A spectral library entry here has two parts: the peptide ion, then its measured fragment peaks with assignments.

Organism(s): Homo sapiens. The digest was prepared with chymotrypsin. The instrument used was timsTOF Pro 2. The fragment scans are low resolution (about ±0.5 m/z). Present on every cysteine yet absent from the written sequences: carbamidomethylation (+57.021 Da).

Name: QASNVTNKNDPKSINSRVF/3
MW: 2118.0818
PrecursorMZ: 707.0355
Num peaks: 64
455.25 35
472.24 33
483.24 48
486.44 29
524.33 724 y(9)(2+)
524.83 551
524.85 30
525.33 216
536.77 31
583.30 33 b(6)-H2O
605.67 33
613.70 43
619.34 37
622.36 100 y(5)
623.35 27 y(5) M+1
638.85 28 y(11)(2+)
641.02 56
641.82 28
652.37 50
656.68 27
658.36 29
664.37 33
664.70 50
674.24 34
686.53 30
686.68 28
690.36 37
692.36 32
695.04 30
695.37 48
695.70 103
695.72 35
701.05 236
701.38 918 precursor-H2O(3+)
701.71 999
702.04 455
702.38 186
709.38 32
722.07 36
735.43 32 y(6)
740.37 31
760.93 30
810.44 133 y(14)(2+)
810.93 33
811.44 90
822.45 48 y(7)
823.47 48
859.97 32 y(15)(2+)
873.41 36
890.93 44
926.43 28
946.98 72
947.48 113
951.99 32
960.49 104
961.00 121 y(17)(2+)
961.50 103
961.99 45
996.02 34 y(18)(2+)
1047.58 38 y(9)
1055.47 89 b(10)-NH3
1056.47 96
1072.49 191 b(10)
1073.49 70 b(10) M+1
Confidence: 0.99